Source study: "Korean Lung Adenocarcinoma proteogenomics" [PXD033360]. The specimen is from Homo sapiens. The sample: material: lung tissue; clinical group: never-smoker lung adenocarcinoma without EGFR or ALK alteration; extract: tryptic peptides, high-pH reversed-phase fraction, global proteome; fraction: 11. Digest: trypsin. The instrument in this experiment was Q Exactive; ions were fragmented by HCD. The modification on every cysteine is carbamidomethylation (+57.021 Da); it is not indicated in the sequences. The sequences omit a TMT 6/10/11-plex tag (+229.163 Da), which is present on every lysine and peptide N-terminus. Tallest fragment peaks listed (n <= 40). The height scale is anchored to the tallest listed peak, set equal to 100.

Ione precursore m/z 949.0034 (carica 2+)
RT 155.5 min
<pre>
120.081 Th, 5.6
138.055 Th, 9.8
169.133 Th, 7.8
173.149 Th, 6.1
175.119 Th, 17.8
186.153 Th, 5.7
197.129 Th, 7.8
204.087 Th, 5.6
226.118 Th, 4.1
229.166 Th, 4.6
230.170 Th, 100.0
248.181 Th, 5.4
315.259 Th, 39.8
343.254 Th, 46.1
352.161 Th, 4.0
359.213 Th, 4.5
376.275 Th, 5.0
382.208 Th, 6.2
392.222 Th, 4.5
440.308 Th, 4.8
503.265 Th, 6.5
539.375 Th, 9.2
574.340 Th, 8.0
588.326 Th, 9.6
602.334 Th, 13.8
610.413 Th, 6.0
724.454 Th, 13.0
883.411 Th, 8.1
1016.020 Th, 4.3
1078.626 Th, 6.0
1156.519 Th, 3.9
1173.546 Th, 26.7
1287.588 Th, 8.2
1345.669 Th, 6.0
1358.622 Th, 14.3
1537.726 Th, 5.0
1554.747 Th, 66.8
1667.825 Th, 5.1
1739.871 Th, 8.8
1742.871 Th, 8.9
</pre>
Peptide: LPVANPQACENWLR (99%)
Elemental formula: C81[13C]4H134N23[15N]O23S | Calculated monoisotopic mass: 1895.9879 Da | Matched intensity: 74% | Bond coverage: 7 of 13 | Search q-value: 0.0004 | From protein: Complement C1r subcomponent (C1R, P00736) | Protein's organism: Homo sapiens | Neutral mass: 1895.992 Da | Order not shown by the fragments: P6-E10, N11-L13
What each peak is: 175.119 [y1+] | 588.326 [y4+] | 1173.546 [y9+] | 1287.588 [y10+] | 1358.622 [y11+] | 1554.747 [y13+] | 343.254 [b1+] | 440.308 [b2+] | 539.375 [b3+] | 610.413 [b4+] | 724.454 [b5+] | 1156.519 [y9-NH3+] | 1537.726 [y13-NH3+] | 315.259 [a1+] | 169.133 [int PV-CO] | 197.129 [int PV] | 226.118 [int PQ] | 382.208 [int PVAN] | 230.170 [tag ion]